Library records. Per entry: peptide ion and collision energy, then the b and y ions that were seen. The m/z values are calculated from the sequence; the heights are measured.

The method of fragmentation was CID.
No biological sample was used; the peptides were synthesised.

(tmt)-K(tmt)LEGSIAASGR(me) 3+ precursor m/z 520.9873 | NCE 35
189.135  130 <y1>, 246.156  20 <y2>, 294.677  240 <y6++>, 333.188  50 <y3>, 350.760  210 <b2++>,
366.704  10 <y8++>, 404.225  150 <y4>, 415.281  999 <b3++>, 431.225  40 <y9++>, 443.792  150 <b4++>,
475.262  370 <y5>, 487.308  629 <b5++>, 543.850  549 <b6++>, 579.368  340 <b7++>, 587.428  60 <b1>,
588.346  150 <y6>, 614.887  210 <b8++>, 658.403  300 <b9++>, 675.378  130 <y7>, 686.914  110 <b10++>,
700.512  30 <b2>, 732.400  430 <y8>, 861.442  100 <y9>, 886.576  20 <b4>, 973.608  20 <b5>,
974.527  110 <y10>

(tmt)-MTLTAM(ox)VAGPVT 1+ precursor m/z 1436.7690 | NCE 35
462.258  30 <b2>, 575.342  90 <b3>, 676.390  130 <b4>, 747.427  250 <b5>, 894.463  360 <b6>,
975.518  20 <y10>, 993.531  569 <b7>, 1064.568  839 <b8>, 1121.590  619 <b9>, 1218.642  10 <b10>,
1317.711  999 <b11>

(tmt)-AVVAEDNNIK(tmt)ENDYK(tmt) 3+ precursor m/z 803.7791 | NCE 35
301.207  100 <b1>, 376.276  50 <y1>, 400.276  170 <b2>, 499.344  140 <b3>, 539.339  689 <y2>,
570.381  70 <b4>, 627.858  140 <y6++>, 654.366  50 <y3>, 684.400  70 <y7++>, 699.424  130 <b5>,
741.422  50 <y8++>, 756.943  170 <b10++>, 768.409  110 <y4>, 814.451  240 <b6>, 821.464  110 <b11++>,
855.957  110 <y10++>, 878.486  120 <b12++>, 897.452  90 <y5>, 920.478  70 <y11++>, 928.494  110 <b7>,
935.999  999 <b13++>, 955.997  200 <y12++>, 1005.531  270 <y13++>, 1017.531  60 <b14++>, 1042.537  40 <b8>,
1055.065  80 <y14++>, 1155.621  50 <b9>, 1254.709  50 <y6>

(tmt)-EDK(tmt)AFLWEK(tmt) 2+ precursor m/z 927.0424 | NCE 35
359.213  40 <b1>, 376.276  190 <y1>, 474.240  170 <b2>, 505.318  120 <y2>, 511.797  10 <y6++>,
525.305  30 <b5++>, 581.847  40 <b6++>, 674.887  30 <b7++>, 690.426  999 <y7++>, 691.398  260 <y3>,
739.408  120 <b8++>, 747.940  240 <y8++>, 804.482  160 <y4>, 831.498  110 <b3>, 902.535  120 <b4>,
951.550  130 <y5>, 1022.587  140 <y6>, 1049.603  170 <b5>, 1162.687  200 <b6>, 1348.767  110 <b7>,
1379.845  170 <y7>, 1477.809  170 <b8>, 1494.872  50 <y8>

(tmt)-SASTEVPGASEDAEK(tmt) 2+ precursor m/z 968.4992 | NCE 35
317.202  20 <b1>, 376.276  110 <y1>, 388.239  30 <b2>, 475.271  40 <b3>, 505.318  40 <y2>,
576.355  390 <y3>, 691.382  60 <y4>, 705.362  649 <b5>, 731.367  10 <y12++>, 804.430  749 <b6>,
820.425  30 <y5>, 901.483  60 <b7>, 907.457  80 <y6>, 958.504  50 <b8>, 978.494  20 <y7>,
1029.541  20 <b9>, 1035.516  60 <y8>, 1116.573  10 <b10>, 1132.568  999 <y9>, 1231.637  140 <y10>,
1245.616  40 <b11>, 1360.643  230 <b12>, 1431.680  10 <b13>, 1461.727  40 <y12>, 1548.759  30 <y13>,
1560.723  70 <b14>

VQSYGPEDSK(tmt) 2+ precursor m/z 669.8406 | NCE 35
228.134  170 <b2>, 315.166  140 <b3>, 376.276  130 <y1>, 402.719  170 <y5++>, 431.229  240 <y6++>,
463.308  280 <y2>, 478.230  60 <b4>, 512.761  170 <y7++>, 535.251  110 <b5>, 556.277  829 <y8++>,
578.335  170 <y3>, 620.306  130 <y9++>, 632.304  10 <b6>, 707.377  30 <y4>, 761.346  40 <b7>,
804.430  699 <y5>, 861.452  999 <y6>, 876.373  90 <b8>, 963.405  40 <b9>, 1024.515  330 <y7>,
1111.547  669 <y8>

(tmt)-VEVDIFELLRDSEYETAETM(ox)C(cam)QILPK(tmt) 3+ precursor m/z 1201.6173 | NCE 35
376.276  200 <y1>, 458.281  25 <b2>, 473.328  475 <y2>, 567.814  25 <y7++>, 586.413  125 <y3>,
672.377  125 <b4>, 699.497  75 <y4>, 722.424  50 <b10++>, 779.938  250 <b11++>, 785.461  50 <b5>,
823.454  25 <b12++>, 833.423  75 <y12++>, 887.975  75 <b13++>, 914.955  25 <y13++>, 932.529  75 <b6>,
969.507  125 <b14++>, 987.586  100 <y6>, 1022.992  25 <y15++>, 1034.028  200 <b15++>, 1061.572  125 <b7>,
1080.505  25 <y16++>, 1084.552  150 <b16++>, 1120.070  200 <b17++>, 1134.621  125 <y7>, 1158.556  375 <y17++>,
1174.656  575 <b8>, 1184.592  275 <b18++>, 1215.098  50 <y18++>, 1235.669  175 <y8>, 1271.640  100 <y19++>,
1287.740  125 <b9>, 1308.633  75 <b20++>, 1336.161  25 <y20++>, 1364.712  75 <y9>, 1388.648  75 <b21++>,
1409.696  25 <y21++>, 1435.749  50 <y10>, 1443.841  75 <b10>, 1452.678  250 <b22++>, 1466.238  100 <y22++>,
1509.220  500 <b23++>, 1523.751  100 <y23++>, 1536.796  50 <y11>, 1558.868  50 <b11>, 1565.762  999 <b24++>,
1573.285  75 <y24++>, 1614.288  275 <b25++>, 1637.807  75 <y25++>, 1774.943  75 <b13>, 1828.902  50 <y13>,
1938.006  25 <b14>

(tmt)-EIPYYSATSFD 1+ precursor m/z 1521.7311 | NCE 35
472.297  619 <b2>, 569.350  95 <b3>, 627.262  12 <y6>, 732.413  666 <b4>, 790.325  36 <y7>,
895.476  999 <b5>, 982.508  738 <b6>, 1050.442  559 <y9>, 1053.545  761 <b7>, 1154.593  892 <b8>,
1163.526  190 <y10>, 1241.625  571 <b9>, 1388.694  440 <b10>

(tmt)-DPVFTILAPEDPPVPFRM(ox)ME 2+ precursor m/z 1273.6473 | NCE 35
541.318  20 <b3>, 688.387  40 <b4>, 789.434  50 <b5>, 826.359  20 <y6>, 902.518  100 <b6>,
1015.603  210 <b7>, 1086.640  400 <b8>, 1101.552  30 <y19++>, 1119.533  999 <y9>, 1200.121  30 <b19++>,
1312.735  20 <b10>, 1427.762  629 <b11>, 1460.655  70 <y12>, 1531.692  30 <y13>, 1644.776  20 <y14>

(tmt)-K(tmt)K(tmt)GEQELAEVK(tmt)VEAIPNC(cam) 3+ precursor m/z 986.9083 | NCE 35
390.144  120 <y3>, 503.228  10 <y4>, 565.879  20 <b4++>, 587.428  20 <b1>, 629.855  10 <y9++>,
694.376  30 <y10++>, 750.971  40 <b7++>, 786.437  60 <y12++>, 802.376  10 <y7>, 850.958  90 <y13++>,
900.545  60 <b10++>, 944.686  60 <b2>, 1079.174  40 <b11++>, 1128.708  70 <b12++>, 1159.634  20 <y8>,
1193.230  140 <b13++>, 1228.748  340 <b14++>, 1258.703  20 <y9>, 1285.290  999 <b15++>, 1387.745  10 <y10>,
1390.838  10 <b17++>

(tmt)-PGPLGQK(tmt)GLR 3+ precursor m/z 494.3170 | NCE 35
173.116  17 <y3++>, 175.119  266 <y1>, 288.203  33 <y2>, 345.224  50 <y3>, 351.745  67 <y4++>,
384.244  350 <b2>, 415.774  117 <y5++>, 444.285  150 <y6++>, 481.297  200 <b3>, 500.827  50 <y7++>,
549.353  316 <y8++>, 568.863  599 <b7++>, 577.864  300 <y9++>, 594.381  216 <b4>, 597.374  833 <b8++>,
651.403  83 <b5>, 653.916  999 <b9++>, 702.482  17 <y4>, 779.461  33 <b6>, 830.541  50 <y5>,
887.562  33 <y6>, 1097.699  33 <y8>, 1154.721  33 <y9>

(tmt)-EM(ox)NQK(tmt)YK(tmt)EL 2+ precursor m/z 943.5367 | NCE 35
359.213  96 <b1>, 569.865  82 <y5++>, 618.402  123 <y3>, 620.291  55 <b3>, 633.895  55 <y6++>,
634.839  55 <b6++>, 690.916  110 <y7++>, 748.350  123 <b4>, 764.434  329 <y8++>, 781.466  630 <y4>,
813.468  506 <b7++>, 877.989  999 <b8++>, 1105.608  96 <b5>, 1138.724  68 <y5>, 1266.782  41 <y6>,
1268.671  82 <b6>, 1380.825  68 <y7>, 1527.860  68 <y8>

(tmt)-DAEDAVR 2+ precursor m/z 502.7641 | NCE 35
175.119  80 <y1>, 230.629  30 <y4++>, 274.187  10 <y2>, 345.197  999 <b1>, 416.234  20 <b2>,
460.251  80 <y4>, 545.277  70 <b3>, 660.331  999 <y6>, 731.341  110 <b5>, 830.409  110 <b6>